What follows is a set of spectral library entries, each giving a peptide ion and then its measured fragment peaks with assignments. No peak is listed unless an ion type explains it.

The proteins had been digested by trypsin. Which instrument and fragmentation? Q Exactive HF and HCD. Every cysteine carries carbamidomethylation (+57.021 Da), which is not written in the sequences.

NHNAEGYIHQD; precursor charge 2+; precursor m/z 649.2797
134.045	6	y1
136.075	15	immonium Y
186.087	24	internal NA
224.114	18	a2
235.082	70	b2-NH3
244.093	30	y2-H2O
245.076	28	y2-NH3
251.151	8	internal IH
252.109	100	b2
262.104	19	y2
266.125	21	internal HQ
349.127	11	b3-NH3
366.152	9	b3
399.162	56	y3
420.166	6	b4-NH3
437.190	7	b4
512.251	6	y4
566.235	6	b5
732.331	7	y6
758.325	8	a7
769.293	11	b7-NH3
786.317	19	b7
861.377	6	y7
899.403	10	b8
900.404	11	b8 M+1
932.421	10	y8
1046.449	8	y9
Reliability: 0.99

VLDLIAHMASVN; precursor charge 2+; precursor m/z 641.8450
133.061	100	y1
157.134	25	internal IA-CO
159.113	11	internal SV-CO
185.130	7	internal IA
185.165	87	a2
187.108	8	internal SV
201.124	10	internal LD-CO
209.104	10	internal AH
213.160	30	b2
215.102	5	y2-NH3
229.119	8	internal LD
232.129	8	y2
269.106	7	internal HM
322.189	6	internal IAH
328.187	30	b3
340.144	13	internal AHM
342.205	7	internal LDL
411.180	6	internal AHMA
441.271	6	b4
729.339	4	y7
762.454	12	b7
893.493	11	b8
964.524	7	b9
1033.551	15	b10-H2O
1051.561	7	b10
Reliability: 0.99